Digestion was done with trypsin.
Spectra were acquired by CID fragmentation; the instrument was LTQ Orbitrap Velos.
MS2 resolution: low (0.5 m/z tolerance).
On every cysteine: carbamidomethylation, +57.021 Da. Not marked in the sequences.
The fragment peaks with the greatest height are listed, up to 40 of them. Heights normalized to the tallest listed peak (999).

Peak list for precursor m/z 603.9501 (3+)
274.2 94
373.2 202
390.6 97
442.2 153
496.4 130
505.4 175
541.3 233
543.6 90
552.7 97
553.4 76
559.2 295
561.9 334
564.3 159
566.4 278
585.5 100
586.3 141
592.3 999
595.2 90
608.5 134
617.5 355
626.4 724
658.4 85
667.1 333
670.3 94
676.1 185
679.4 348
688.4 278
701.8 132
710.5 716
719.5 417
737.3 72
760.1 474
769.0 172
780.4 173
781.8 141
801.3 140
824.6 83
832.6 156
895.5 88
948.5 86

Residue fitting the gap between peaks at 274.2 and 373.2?
The gap is 99.0, which matches valine (V), residue mass 99.1.

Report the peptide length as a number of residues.
Its length is 18 residues.

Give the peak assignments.
564.3: y6, 679.4: y7 +D, 780.4: y8 +T, 895.5: y9 +D, 505.4: y10++ +N, 561.9: y11++ +L, 626.4: y12++ +E, 676.1: y13++ +V, 719.5: y14++ +S, 769.0: y15++ +V, 274.2: b3 +SGE, 373.2: b4 +V, 559.2: b6 +SV, 688.4: b7 +E, 801.3: b8 +L, 566.4: b11++ +NDT, 781.8: b16++, 832.6: b17++ +T, 496.4: y10-H2O++, 617.5: y12-H2O++, 760.1: y15-H2O++, 824.6: y16-H2O++, 442.2: b5-H2O, 541.3: b6-H2O, 670.3: b7-H2O, 658.4: b13-H2O++, 737.3: b15-H2O++, 667.1: b13++ or y13-H2O++, 710.5: y14-H2O++ or b14++

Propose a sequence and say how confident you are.
SGEVSVELNDTDSSAATK
Match confidence: 0.99

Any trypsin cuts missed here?
The peptide contains none.

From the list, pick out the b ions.
b3, b4, b6, b7, b8, b11, b16 and b17.